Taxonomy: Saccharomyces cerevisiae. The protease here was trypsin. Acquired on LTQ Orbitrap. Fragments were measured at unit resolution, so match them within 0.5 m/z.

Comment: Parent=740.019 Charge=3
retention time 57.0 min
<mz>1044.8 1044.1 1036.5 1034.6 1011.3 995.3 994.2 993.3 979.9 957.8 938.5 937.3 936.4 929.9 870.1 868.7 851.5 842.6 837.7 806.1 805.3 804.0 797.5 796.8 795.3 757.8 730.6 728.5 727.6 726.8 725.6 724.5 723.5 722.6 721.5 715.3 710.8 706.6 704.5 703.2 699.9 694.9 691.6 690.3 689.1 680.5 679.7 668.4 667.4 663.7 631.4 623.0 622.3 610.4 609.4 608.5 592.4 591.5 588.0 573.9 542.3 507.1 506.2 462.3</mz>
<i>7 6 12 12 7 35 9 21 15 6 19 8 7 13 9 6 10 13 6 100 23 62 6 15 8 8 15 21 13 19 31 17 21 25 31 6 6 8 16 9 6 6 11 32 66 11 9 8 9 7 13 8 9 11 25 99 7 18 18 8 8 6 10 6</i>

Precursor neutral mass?
Subtract 1.00728 from the m/z and multiply the result by 3: 2217.035 Da.

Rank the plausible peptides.
TQIHSHFC[Carbamidomethyl]YSDLDPNHIK[Label:13C(6)] - 0.99

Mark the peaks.
m/z 462.3: b4-H2O
m/z 588.0: b9 2+
m/z 631.4: b10 2+
m/z 689.1: b11 2+
m/z 704.5: b6
m/z 757.8: y12 2+
m/z 842.6: y7 or b14-H2O 2+
m/z 851.5: b14 2+ or b7
m/z 870.1: y14 2+
m/z 938.5: y15 2+
m/z 995.3: y16 2+
m/z 1011.3: b8